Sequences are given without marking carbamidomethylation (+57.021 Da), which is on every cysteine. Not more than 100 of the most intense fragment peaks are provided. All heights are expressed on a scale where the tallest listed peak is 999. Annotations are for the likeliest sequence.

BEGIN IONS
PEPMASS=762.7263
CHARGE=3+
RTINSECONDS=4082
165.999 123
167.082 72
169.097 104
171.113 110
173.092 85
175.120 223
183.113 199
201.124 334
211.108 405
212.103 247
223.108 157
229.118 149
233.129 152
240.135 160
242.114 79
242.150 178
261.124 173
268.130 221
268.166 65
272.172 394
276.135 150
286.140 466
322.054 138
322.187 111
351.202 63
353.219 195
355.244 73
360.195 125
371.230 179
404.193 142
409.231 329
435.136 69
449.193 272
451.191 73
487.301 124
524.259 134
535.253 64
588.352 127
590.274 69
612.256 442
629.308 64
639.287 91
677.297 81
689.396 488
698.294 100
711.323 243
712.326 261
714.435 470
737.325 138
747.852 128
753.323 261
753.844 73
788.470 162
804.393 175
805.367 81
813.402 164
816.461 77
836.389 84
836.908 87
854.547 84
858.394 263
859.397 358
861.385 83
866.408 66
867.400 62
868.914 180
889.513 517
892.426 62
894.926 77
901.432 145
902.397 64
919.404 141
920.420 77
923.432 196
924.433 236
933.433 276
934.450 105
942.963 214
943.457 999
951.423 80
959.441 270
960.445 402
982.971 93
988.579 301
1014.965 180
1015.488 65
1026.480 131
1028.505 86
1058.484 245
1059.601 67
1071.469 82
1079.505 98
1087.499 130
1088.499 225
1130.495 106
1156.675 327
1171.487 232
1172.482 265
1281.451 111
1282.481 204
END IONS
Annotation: y1 +R at 175.120 | y5 at 487.301 | y6 +T at 588.352 | y7 +T at 689.396 | y8 +V at 788.470 | y9 +T at 889.513 | y10 +V at 988.579 | y12 +PA at 1156.675 | b2 +FQ at 276.135 | b3 +Q at 404.193 | b4 +W at 590.274 | b5 +S at 677.297 | b6 +Q at 805.367 | b7 +N at 919.404 | b9 +PN at 1130.495
Candidate: FQQWSQNPNPAVTVTTGIAAR - very high
Calculated mass: 2285.1553 Da
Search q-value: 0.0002
Species: Ectocarpus siliculosus
Precursor neutral mass: 2285.157 Da
Residues whose order the peaks leave open: F1-Q2, P8-N9, P10-A11, G17-A20

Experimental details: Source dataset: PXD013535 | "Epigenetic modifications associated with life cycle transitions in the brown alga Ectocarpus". Taxonomy: Ectocarpus siliculosus. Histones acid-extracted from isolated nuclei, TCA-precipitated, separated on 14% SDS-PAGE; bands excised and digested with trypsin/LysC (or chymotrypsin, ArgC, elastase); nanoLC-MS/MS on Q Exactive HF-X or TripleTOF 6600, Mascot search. Sample conditions: strain: Ec32; material: histones from isolated nuclei; extract: acid-extracted histones, SDS-PAGE gel band, protease digest. The proteins had been digested by trypsin. Acquisition details: instrument Q Exactive HF-X, fragmentation HCD.